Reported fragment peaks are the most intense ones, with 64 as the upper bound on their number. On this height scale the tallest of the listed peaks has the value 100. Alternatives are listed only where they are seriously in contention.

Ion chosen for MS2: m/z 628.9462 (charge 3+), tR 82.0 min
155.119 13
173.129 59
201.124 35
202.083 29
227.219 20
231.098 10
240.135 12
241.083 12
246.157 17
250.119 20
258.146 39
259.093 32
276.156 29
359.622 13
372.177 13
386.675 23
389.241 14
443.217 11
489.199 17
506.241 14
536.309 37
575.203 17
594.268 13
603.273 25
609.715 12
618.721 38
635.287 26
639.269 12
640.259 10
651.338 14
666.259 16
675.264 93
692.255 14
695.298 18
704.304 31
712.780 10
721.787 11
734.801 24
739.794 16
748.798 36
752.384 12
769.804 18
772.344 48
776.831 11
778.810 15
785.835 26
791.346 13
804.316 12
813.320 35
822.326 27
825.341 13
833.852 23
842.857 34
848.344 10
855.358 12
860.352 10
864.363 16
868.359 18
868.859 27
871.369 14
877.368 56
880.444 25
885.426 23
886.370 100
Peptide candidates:
* LSNYSDSSIGATDFLEK, carrying a calcium ion in place of two protons (+37.947 Da) at an undetermined site, very likely, 90%
Ions assigned: {"a2": 173.13, "b2": 201.12, "y2-H2O": 258.15, "y2": 276.16, "y3": 389.24, "y4": 536.31, "y5": 651.34, "y13-H2O²⁺": 695.30, "y13²⁺": 704.30, "y6": 752.38, "y14-H2O²⁺": 776.83, "y14²⁺": 785.84, "y15-H2O²⁺": 833.85, "y15²⁺": 842.86, "y16-H2O²⁺": 877.37, "y8": 880.44, "y16²⁺": 886.37}

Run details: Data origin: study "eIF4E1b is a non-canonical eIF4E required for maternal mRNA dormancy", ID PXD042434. The sample analysed here came from Danio rerio. Digestion of the proteins employed trypsin. The technique used to fragment the peptides was HCD.